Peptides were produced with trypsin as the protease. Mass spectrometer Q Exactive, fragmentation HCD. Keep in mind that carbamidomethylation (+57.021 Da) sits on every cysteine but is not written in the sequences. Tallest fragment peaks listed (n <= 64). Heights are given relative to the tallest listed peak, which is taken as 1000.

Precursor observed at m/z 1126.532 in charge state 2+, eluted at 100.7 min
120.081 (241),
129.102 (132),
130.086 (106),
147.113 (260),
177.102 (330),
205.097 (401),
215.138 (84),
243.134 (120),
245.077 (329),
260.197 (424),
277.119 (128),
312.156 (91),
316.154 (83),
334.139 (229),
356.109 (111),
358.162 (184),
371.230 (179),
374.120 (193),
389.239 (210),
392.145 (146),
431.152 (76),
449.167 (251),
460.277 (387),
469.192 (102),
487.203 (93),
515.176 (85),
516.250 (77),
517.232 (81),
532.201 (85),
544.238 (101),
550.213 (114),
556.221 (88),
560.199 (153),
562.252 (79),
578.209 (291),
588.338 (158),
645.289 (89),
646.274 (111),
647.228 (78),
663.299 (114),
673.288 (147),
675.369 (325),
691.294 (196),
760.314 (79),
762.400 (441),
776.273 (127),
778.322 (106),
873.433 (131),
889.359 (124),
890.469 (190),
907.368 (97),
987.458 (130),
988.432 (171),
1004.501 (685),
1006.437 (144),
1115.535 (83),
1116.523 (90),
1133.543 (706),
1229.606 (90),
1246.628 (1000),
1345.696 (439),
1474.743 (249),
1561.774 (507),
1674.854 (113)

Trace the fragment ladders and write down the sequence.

At charge 2+, a precursor m/z of 1126.532 gives a neutral mass of 2251.049 Da.

Starting from water plus a proton (19.018), the y series reads from the C-terminus:
y1 147.113: +128.095 = K
y2 260.197: +113.084 = L/I
y3 389.239: +129.042 = E
y4 460.277: +71.038 = A
y5 588.338: +128.061 = Q
y6 675.369: +87.031 = S
y7 762.400: +87.031 = S
y9 1004.501: +242.101 = possibly N + Q (order not shown)
y10 1133.543: +129.042 = E
y11 1246.628: +113.085 = L/I
y12 1345.696: +99.068 = V
y13 1474.743: +129.047 = E
y14 1561.774: +87.031 = S
y15 1674.854: +113.080 = L/I
Delta mass, final y ion to intact peptide (MH+): 577.20 = a stretch of undetermined residues

The b ions, taken from the N-terminus, build up from a proton (1.007):
b2 205.097: +204.090 = possibly F + G (order not shown)
b3 334.139: +129.042 = E
b4 449.167: +115.028 = D
b5 578.209: +129.042 = E
b6 691.294: +113.085 = L/I
b7 778.322: +87.028 = S
b8 907.368: +129.046 = E
b9 1006.437: +99.069 = V

Sequence with mass gaps: <204.090>EDELSEVLE<242.101>SSQAELK. Read L as L or I.

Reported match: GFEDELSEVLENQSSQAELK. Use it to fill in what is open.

- GF: calculated 204.090, observed 204.090
- NQ: calculated 242.102, observed 242.101
Its calculated mass is 2251.049 Da, and the precursor gives 2251.049.

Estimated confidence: secure, 99%
Peaks accounted for: 147.11 [y1], 260.20 [y2], 389.24 [y3], 460.28 [y4], 588.34 [y5], 675.37 [y6], 762.40 [y7], 1004.50 [y9], 1133.54 [y10], 1246.63 [y11], 1345.70 [y12], 1474.74 [y13], 1561.77 [y14], 1674.85 [y15], 205.10 [b2], 334.14 [b3], 449.17 [b4], 578.21 [b5], 691.29 [b6], 778.32 [b7], 907.37 [b8], 1006.44 [b9], 129.10 [y1-H2O], 130.09 [y1-NH3], 371.23 [y3-H2O], 873.43 [y8-NH3], 1115.54 [y10-H2O], 1116.52 [y10-NH3], 1229.61 [y11-NH3], 431.15 [b4-H2O], 560.20 [b5-H2O], 673.29 [b6-H2O], 760.31 [b7-H2O], 889.36 [b8-H2O], 988.43 [b9-H2O], 177.10 [a2], 550.21 [a5], 663.30 [a6], 215.14 [internal EL-CO], 243.13 [internal EL], 245.08 [internal ED], 277.12 [internal FE], 356.11 [internal EDE-H2O], 358.16 [internal DEL], 374.12 [internal EDE], 392.15 [internal FED], 487.20 [internal EDEL], 120.08 [imm. F]